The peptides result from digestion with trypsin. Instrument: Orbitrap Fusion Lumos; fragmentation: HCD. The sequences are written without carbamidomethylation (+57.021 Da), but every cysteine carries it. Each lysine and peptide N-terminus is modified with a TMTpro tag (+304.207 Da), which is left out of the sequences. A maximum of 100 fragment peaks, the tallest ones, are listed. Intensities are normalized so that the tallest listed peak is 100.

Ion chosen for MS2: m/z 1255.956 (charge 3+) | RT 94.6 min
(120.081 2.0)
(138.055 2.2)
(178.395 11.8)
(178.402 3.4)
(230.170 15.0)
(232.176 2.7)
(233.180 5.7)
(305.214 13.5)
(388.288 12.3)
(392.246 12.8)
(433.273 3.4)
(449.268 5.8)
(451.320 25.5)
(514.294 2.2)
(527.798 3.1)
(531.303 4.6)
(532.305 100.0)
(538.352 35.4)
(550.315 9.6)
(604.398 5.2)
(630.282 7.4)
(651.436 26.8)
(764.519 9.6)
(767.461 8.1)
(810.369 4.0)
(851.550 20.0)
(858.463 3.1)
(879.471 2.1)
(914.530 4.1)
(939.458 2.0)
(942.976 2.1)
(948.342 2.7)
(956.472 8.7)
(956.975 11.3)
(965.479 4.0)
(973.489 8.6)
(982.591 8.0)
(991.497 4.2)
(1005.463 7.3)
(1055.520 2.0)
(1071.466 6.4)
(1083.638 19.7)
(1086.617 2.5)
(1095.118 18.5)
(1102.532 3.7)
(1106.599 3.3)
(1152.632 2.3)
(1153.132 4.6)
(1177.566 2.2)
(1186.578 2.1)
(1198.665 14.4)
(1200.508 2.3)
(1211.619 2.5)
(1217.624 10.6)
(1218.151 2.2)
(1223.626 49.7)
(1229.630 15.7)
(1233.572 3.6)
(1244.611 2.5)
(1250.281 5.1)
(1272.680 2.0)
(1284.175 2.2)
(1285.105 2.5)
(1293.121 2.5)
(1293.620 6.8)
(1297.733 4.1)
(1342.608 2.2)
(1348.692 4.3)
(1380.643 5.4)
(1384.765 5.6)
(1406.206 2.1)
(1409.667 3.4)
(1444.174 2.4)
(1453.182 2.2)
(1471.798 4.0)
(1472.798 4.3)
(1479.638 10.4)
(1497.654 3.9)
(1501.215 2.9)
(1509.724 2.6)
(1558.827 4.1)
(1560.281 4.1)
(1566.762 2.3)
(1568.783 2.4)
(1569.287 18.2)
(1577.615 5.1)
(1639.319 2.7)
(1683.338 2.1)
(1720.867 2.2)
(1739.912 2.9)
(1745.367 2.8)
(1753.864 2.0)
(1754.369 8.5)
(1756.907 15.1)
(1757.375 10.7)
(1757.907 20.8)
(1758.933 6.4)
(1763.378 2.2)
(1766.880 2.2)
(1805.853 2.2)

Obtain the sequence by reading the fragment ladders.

The precursor ion at m/z 1255.956 carries charge 3+, so its neutral mass is 3764.846 Da.

y series, read from the C-terminus, beginning at water plus a proton (19.018):
y1 451.320: +432.302 = K(+304.21)
y2 538.352: +87.032 = S
y3 651.436: +113.084 = L/I
y4 764.519: +113.083 = L/I
y5 851.550: +87.031 = S
y6 982.591: +131.041 = M
y7 1083.638: +101.047 = T
y8 1198.665: +115.027 = D
y9 1297.733: +99.068 = V
y10 1384.765: +87.032 = S
y11 1471.798: +87.033 = S
y12 1558.827: +87.029 = S
MH+ minus the last y ion: 2207.03 = an unresolved gap

In the b series, reading runs from the N-terminus and begins at a proton (1.007):
b1 392.246: +391.239 = S with the terminal +304.21
b2 449.268: +57.022 = G
b3 630.282: +181.014 = T(+79.97)
b? 1071.466: +441.184 = an unresolved gap
b? 1200.508: +129.042 = E
b? 1577.615: +377.107 = an unresolved gap

b 1577.615 plus y 1558.827 differs from the neutral mass plus two protons by 630.42 = an unresolved gap

So far the sequence reads SGT(ph)<gap 441.184>E<gap 377.107><gap 630.42>SSSVDTMSLLSK, with masses in place of the unread parts. I and L are not distinguished.

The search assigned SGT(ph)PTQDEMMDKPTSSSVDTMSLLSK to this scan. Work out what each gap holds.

441.184 Da is PTQD, whose residues add up to 441.186.
377.107 Da is MMD, whose residues add up to 377.108.
630.42 Da is K(tmtpro)PT, whose residues add up to 630.403.
Its calculated mass is 3764.838 Da, and the precursor gives 3764.846.

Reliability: 98%
Peak assignments:
451.320 y1+
538.352 y2+
651.436 y3+
764.519 y4+
851.550 y5+
982.591 y6+
1083.638 y7+
1198.665 y8+
1297.733 y9+
1384.765 y10+
1471.798 y11+
1558.827 y12+
1095.118 y15++
1152.632 y16++
1218.151 y17++
1568.783 y23++
392.246 b1+
449.268 b2+
630.282 b3+
1071.466 b7+
1200.508 b8+
1577.615 b11+
1005.463 b12++
1739.912 y14-NH3+
1560.281 y23-NH3++
532.305 b3-H3PO4+
810.369 b5-H2O+
858.463 b6-H3PO4+
973.489 b7-H3PO4+
1102.532 b8-H3PO4+
1233.572 b9-H3PO4+
1479.638 b11-H3PO4+
956.472 b12-H3PO4++
1055.520 b14-H3PO4++
1293.121 b19-H3PO4++
1250.281 parent-NH3+++
305.214 whole tag
956.975 b12-H3PO4++ isotope
1153.132 y16++ isotope
1293.620 b19-H3PO4++ isotope
1472.798 y11+ isotope